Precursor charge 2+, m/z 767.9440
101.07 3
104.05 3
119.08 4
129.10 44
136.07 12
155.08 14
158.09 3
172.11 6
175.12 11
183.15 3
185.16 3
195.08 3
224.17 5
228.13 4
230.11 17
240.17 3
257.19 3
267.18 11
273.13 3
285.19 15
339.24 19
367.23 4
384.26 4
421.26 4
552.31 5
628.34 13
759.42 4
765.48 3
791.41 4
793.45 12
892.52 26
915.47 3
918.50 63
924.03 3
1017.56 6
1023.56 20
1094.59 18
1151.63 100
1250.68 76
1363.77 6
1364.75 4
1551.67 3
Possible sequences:
  (carb)-KIVGAMVQIITYR [0.75]
  K(carb)IVGAMVQIITYR [0.10]
Source protein: Myeloperoxidase (MPO, P05164); Organism: Homo sapiens; Neutral mass: 1533.873 Da
Marked peaks (best match): 101.07: immonium Q; 104.05: immonium M; 136.07: immonium Y; 158.09: y1-NH3; 172.11: b1; 175.12: y1; 228.13: VQ internal; 257.19: a2; 267.18: b2-H2O; 285.19: b2; 367.23: b3-NH3; 384.26: b3; 552.31: y4; 759.42: precursor-NH3++; 793.45: y6; 892.52: y7; 1023.56: y8; 1094.59: y9; 1151.63: y10; 1250.68: y11; 1363.77: y12

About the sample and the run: Taxon: Homo sapiens. The digesting enzyme was trypsin. MS instrument: Q Exactive. Fragment m/z values are singly charged equivalents where a charge could be assigned, and as recorded otherwise.